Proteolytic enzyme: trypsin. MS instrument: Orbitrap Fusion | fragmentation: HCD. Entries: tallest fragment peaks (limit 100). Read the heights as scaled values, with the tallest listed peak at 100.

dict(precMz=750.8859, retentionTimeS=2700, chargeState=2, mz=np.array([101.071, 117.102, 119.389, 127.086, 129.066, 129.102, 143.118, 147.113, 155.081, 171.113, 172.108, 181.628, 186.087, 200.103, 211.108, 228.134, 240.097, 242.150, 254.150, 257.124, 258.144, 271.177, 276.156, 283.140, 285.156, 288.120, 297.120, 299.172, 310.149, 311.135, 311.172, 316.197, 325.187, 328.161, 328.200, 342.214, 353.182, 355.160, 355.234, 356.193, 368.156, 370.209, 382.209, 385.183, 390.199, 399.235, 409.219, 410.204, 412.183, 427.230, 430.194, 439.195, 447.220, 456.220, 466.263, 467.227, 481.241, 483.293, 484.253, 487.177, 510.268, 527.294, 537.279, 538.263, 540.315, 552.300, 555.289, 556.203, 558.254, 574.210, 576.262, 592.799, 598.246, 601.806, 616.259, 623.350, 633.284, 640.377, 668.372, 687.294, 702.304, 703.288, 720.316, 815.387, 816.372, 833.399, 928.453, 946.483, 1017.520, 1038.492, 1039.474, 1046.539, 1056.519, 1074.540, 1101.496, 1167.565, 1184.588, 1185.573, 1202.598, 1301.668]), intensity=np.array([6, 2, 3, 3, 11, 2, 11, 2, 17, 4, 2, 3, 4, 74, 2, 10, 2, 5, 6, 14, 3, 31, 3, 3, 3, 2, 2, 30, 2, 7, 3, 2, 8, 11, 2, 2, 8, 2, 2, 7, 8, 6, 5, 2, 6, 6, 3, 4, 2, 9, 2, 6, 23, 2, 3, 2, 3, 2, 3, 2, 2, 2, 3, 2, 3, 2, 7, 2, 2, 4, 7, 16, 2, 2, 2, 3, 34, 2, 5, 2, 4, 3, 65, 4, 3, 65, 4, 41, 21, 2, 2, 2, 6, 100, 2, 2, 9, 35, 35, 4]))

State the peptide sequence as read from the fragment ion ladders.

With m/z 750.8859 and charge 2+, the precursor has a neutral mass of 1499.757 Da.

y series (read from the C-terminus; start 19.018, water plus a proton):
y1 147.113: +128.095 = K
y2 276.156: +129.043 = E
y3 390.199: +114.043 = N
y4 447.220: +57.021 = G
y5 576.262: +129.042 = E
y6 633.284: +57.022 = G
y7 720.316: +87.032 = S
y8 833.399: +113.083 = L/I
y9 946.483: +113.084 = L/I
y10 1017.520: +71.037 = A
y11 1074.540: +57.020 = G
y12 1202.598: +128.058 = Q
y13 1301.668: +99.070 = V
Step from the last y ion to MH+: 199.10 = a gap consistent with A + Q

b series read N-terminus first; origin at a proton (1.007):
b? 129.066: +128.059 = a gap consistent with Q, or A + G
b? 200.103: +71.037 = A
b? 299.172: +99.069 = V
b? 427.230: +128.058 = Q
b? 484.253: +57.023 = G
b? 555.289: +71.036 = A
b? 668.372: +113.083 = L/I

From these steps alone: [128.059 Da]AVQGALLSGEGNEK. Read L as L or I.

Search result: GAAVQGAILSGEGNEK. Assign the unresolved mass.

128.059 = GA (calculated 128.059)
The whole peptide comes to 1499.758 Da, against 1499.757 measured.

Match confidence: 0.99
Peaks accounted for: a2 (101.07) | b2 (129.07) | y1-H2O (129.10) | internal AV-CO (143.12) | y1 (147.11) | internal AV (171.11) | a3 (172.11) | internal QG (186.09) | b3 (200.10) | internal VQ (228.13) | internal AAV (242.15) | internal QGA (257.12) | y2-H2O (258.14) | a4 (271.18) | y2 (276.16) | internal VQG (285.16) | b4 (299.17) | internal GAIL (355.23) | internal AVQG (356.19) | internal AAVQ (370.21) | y3 (390.20) | a5 (399.24) | b5-H2O (409.22) | b5-NH3 (410.20) | b5 (427.23) | y4-NH3 (430.19) | y4 (447.22) | b6-NH3 (467.23) | b6 (484.25) | a7 (527.29) | b7-H2O (537.28) | b7-NH3 (538.26) | b7 (555.29) | y5-H2O (558.25) | y5 (576.26) | y12-H2O++ (592.80) | y12++ (601.81) | y6-NH3 (616.26) | y6 (633.28) | a8 (640.38) | b8 (668.37) | y7-H2O (702.30) | y7-NH3 (703.29) | y7 (720.32) | y8-H2O (815.39) | y8-NH3 (816.37) | y8 (833.40) | y9 (946.48) | y10 (1017.52) | y11 (1074.54) | y12-H2O (1184.59) | y12-NH3 (1185.57) | y12 (1202.60) | y13 (1301.67)